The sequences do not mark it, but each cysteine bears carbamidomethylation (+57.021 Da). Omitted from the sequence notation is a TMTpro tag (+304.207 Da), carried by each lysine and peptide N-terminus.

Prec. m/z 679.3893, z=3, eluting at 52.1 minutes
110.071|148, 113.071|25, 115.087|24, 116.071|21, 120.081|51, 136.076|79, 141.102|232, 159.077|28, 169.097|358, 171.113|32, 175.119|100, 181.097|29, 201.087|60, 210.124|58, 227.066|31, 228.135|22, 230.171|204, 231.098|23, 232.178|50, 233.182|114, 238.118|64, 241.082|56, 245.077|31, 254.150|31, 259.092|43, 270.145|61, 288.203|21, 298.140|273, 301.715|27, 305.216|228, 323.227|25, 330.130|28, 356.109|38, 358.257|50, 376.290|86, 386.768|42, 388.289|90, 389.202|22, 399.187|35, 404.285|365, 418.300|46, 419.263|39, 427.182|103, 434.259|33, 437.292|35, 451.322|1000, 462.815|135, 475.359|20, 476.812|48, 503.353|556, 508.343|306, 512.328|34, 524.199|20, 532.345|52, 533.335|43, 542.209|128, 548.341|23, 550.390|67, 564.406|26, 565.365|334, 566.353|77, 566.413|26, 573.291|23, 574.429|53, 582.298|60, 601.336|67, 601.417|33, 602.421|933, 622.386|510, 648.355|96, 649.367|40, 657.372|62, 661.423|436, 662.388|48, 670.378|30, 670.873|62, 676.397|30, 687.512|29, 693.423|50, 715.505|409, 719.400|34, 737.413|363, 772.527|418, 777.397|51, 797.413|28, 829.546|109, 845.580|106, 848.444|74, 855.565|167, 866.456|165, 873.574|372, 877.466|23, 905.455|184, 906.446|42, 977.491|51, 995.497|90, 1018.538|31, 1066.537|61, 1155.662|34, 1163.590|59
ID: VVVLGTPAEEDGGGK (99%)
PTMs: only the fixed ones
Molecular formula: C77[13C]14H152N18[15N]4O29
Theoretical neutral mass: 2035.1447 Da
Matched intensity: 71%
Protein's organism: Homo sapiens
Measured neutral mass: 2035.146 Da
Order not shown by the fragments: none
Marked peaks:
- 141.102: internal PA-CO
- 159.077: internal GT
- 169.097: internal PA
- 171.113: internal LG
- 201.087: internal AE
- 227.066: internal ED-H2O
- 231.098: internal EE-CO
- 241.082: internal EE-H2O
- 245.077: internal ED
- 259.092: internal EE
- 270.145: internal TPA
- 298.140: internal PAE
- 305.216: tag ion
- 330.130: internal AEE
- 376.290: a1
- 399.187: internal TPAE
- 404.285: b1
- 427.182: internal PAEE
- 451.322: y1
- 475.359: a2
- 503.353: b2
- 508.343: y2
- 542.209: internal PAEED
- 548.341: y3-NH3
- 565.365: y3
- 573.291: y9-H2O^2
- 574.429: a3
- 582.298: y9^2
- 602.421: b3
- 622.386: y4
- 687.512: a4
- 715.505: b4
- 719.400: y5-H2O
- 737.413: y5
- 772.527: b5
- 845.580: a6
- 848.444: y6-H2O
- 855.565: b6-H2O
- 866.456: y6
- 873.574: b6
- 977.491: y7-H2O
- 995.497: y7
- 1066.537: y8
- 1163.590: y9

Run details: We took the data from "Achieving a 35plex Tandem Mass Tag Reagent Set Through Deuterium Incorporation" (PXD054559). The origin of the sample is Homo sapiens. Conditions of this sample: material: cells. Proteolysis was carried out with trypsin. How were the ions fragmented? By HCD.